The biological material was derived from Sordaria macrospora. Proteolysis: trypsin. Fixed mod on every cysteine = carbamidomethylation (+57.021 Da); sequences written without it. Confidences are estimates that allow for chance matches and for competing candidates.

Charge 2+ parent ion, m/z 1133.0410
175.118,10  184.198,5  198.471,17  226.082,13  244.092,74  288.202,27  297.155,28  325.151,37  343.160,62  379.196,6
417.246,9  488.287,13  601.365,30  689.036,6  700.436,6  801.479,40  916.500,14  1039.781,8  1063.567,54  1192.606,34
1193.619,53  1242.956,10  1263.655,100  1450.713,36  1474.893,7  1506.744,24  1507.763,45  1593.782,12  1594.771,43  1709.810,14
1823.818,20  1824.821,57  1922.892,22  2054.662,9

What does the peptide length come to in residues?
20 residues in total.

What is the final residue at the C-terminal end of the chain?
Arginine (R)

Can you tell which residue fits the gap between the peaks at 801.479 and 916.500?
The gap comes to 115.021. The residue that fits is aspartate (D), residue mass 115.027.

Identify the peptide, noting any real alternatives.
- ENVVDDSGWAEFDTVLAELR, high

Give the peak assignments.
- 1263.655: y11
- 244.092: b2
- 343.160: b3
- 1063.567: y9
- 801.479: y7
- 325.151: b3-H2O
- 1192.606: y10
- 601.365: y5
- 288.202: y2
- 1506.744: y13
- 1922.892: y17
- 1823.818: y16
- 916.500: y8
- 488.287: y4
- 226.082: b2-H2O
- 1593.782: y14
- 175.118: y1
- 417.246: y3
- 700.436: y6

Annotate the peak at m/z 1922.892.
Peak m/z 1922.892 -> y17: the last 17 residues (VDDSGWAEFDTVLAELR), charge 1+.